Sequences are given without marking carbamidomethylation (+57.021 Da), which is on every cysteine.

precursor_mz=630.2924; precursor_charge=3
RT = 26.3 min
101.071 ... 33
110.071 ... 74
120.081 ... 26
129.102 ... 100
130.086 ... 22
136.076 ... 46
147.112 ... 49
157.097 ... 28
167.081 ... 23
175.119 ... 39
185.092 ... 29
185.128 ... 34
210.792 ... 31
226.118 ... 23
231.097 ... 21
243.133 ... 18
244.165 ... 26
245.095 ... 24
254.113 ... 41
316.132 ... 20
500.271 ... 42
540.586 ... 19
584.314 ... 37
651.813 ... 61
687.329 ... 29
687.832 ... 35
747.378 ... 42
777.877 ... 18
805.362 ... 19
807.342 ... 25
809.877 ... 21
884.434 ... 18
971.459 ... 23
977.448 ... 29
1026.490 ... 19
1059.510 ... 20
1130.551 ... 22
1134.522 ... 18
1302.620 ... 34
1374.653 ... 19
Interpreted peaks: y1 +R 175.119 | y6 584.314 | y7 +Y 747.378 | y8 +H 884.434 | y9 +S 971.459 | y10 +Y 1134.522 | y12 +PA 1302.620 | y12^2 651.813 | y13^2 +A 687.329 | b2 +PS 185.092 | b2-H2O 167.081 | b3-H2O 254.113 | a2 157.097 | int. PM(ox) 245.095 | int. PM(ox)A 316.132 | imm H 110.071 | imm Y 136.076 | y13^2 iso1 687.832
Leading candidate: PSSPM(ox)APAYSHYTGGPPR
P(correct): 0.75
Lower-ranked matches: PSSP(ox)MAPAYSHYTGGPPR (0.25)
These differ only in where the modification sits.
Observed mass: 1887.855 Da

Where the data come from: In terms of species, the sample is from Actinia fragacea. Sample conditions: extract: SDT buffer protein extract, trypsin digest. Proteolysis was carried out with trypsin. MS/MS acquired on Q Exactive HF.